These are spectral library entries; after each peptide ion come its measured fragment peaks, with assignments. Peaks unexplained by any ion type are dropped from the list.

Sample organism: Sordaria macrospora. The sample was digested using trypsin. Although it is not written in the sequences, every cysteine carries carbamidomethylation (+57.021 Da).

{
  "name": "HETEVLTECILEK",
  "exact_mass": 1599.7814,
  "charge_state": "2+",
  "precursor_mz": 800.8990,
  "moz": [110.069, 129.102, 130.087, 133.043, 147.112, 239.113, 243.133, 249.097, 258.144, 267.109, 276.155, 368.155, 389.238, 497.196, 502.320, 596.268, 662.347, 709.350, 791.386, 791.895, 792.380, 892.442, 921.432, 939.433, 1005.527, 1099.475, 1104.585, 1212.564, 1233.643, 1325.633, 1334.682, 1463.724],
  "i": [81, 32, 15, 7, 26, 36, 6, 30, 16, 100, 15, 10, 23, 15, 9, 22, 17, 21, 11, 29, 12, 32, 11, 16, 45, 27, 20, 19, 26, 16, 93, 38],
  "ann": ["imm(H)", "y1-H2O", "y1-NH3", "imm(C(cam))", "y1", "a2", "internal LE", "b2-H2O", "y2-H2O", "b2", "y2", "b3", "y3", "b4", "y4", "b5", "y5", "b6", "y6", "precursor-H2O++", "precursor-NH3++", "y7", "b8-H2O", "b8", "y8", "b9", "y9", "b10", "y10", "b11", "y11", "y12"]
}
Confidence: 99%

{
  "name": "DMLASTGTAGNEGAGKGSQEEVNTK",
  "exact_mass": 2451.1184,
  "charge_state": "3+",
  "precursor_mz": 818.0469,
  "moz": [185.128, 219.080, 245.131, 247.074, 248.161, 272.159, 332.164, 345.174, 360.158, 362.203, 431.197, 461.271, 500.216, 590.314, 652.824, 719.351, 759.331, 794.863, 803.377, 830.375, 847.400, 908.921, 934.436, 959.443, 967.944, 991.470, 1002.963, 1038.470, 1103.523, 1176.585, 1304.641, 1416.653, 1433.667, 1547.701, 1604.725, 1675.793, 1815.832, 1833.853, 2021.930, 2092.977],
  "i": [4, 69, 2, 100, 7, 2, 2, 5, 59, 21, 19, 11, 2, 6, 2, 4, 2, 2, 7, 3, 2, 3, 3, 6, 11, 20, 9, 8, 3, 11, 19, 2, 5, 2, 28, 20, 7, 51, 90, 71],
  "ann": ["internal LA", "a2", "internal ML", "b2", "y2", "internal LAS", "a3", "y3-NH3", "b3", "y3", "b4", "y4", "b5-H2O", "y5", "y13++", "y6", "b8-H2O", "b18-NH3++", "b18++", "b9-H2O", "y7", "y19-NH3++", "y8", "y20-NH3++", "y20++", "y9", "y21-NH3++", "y22-NH3++", "y23++", "y11", "y13", "y14-NH3", "y14", "y15", "y16", "y17", "y19-H2O", "y19", "y21", "y22"]
}
Confidence: 99%

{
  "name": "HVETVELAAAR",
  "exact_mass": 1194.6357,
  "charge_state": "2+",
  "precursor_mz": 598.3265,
  "moz": [84.044, 86.097, 102.055, 110.071, 175.119, 209.140, 237.134, 348.166, 366.175, 388.231, 449.210, 501.312, 548.276, 589.312, 630.360, 677.337, 729.429, 830.471, 941.493, 942.475, 959.517, 1058.583],
  "i": [2, 9, 2, 47, 11, 60, 44, 13, 4, 2, 2, 6, 2, 5, 9, 1, 8, 23, 9, 2, 100, 33],
  "ann": ["imm(E-H2O)", "imm(L/I)", "imm(E)", "imm(H)", "y1", "a2", "b2", "b6++", "b3", "y4", "b4-H2O", "y5", "b5-H2O", "precursor-H2O++", "y6", "b6-H2O", "y7", "y8", "y9-H2O", "y9-NH3", "y9", "y10"]
}
Confidence: 99%

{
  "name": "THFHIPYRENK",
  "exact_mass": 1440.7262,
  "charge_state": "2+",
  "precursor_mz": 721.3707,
  "moz": [110.071, 129.102, 136.075, 147.112, 211.118, 221.103, 223.156, 239.114, 251.148, 257.140, 261.155, 285.134, 368.172, 386.181, 398.220, 422.190, 495.243, 505.229, 523.242, 602.315, 608.331, 636.324, 788.401, 789.391, 806.415, 901.486, 902.477, 919.495, 1038.550, 1056.555, 1203.629],
  "i": [6, 9, 2, 1, 2, 1, 3, 58, 1, 5, 1, 19, 6, 38, 10, 1, 8, 2, 21, 3, 13, 19, 2, 10, 100, 2, 2, 30, 2, 57, 47],
  "ann": ["imm(H)", "y1-H2O", "imm(Y)", "y1", "a2", "b2-H2O", "internal HI-CO", "b2", "internal HI", "internal HF-CO", "y2", "internal HF", "b3-H2O", "b3", "internal FHI", "internal HFH", "a4", "b4-H2O", "b4", "y9++", "a5", "b5", "y6-H2O", "y6-NH3", "y6", "y7-H2O", "y7-NH3", "y7", "y8-H2O", "y8", "y9"]
}
Confidence: 99%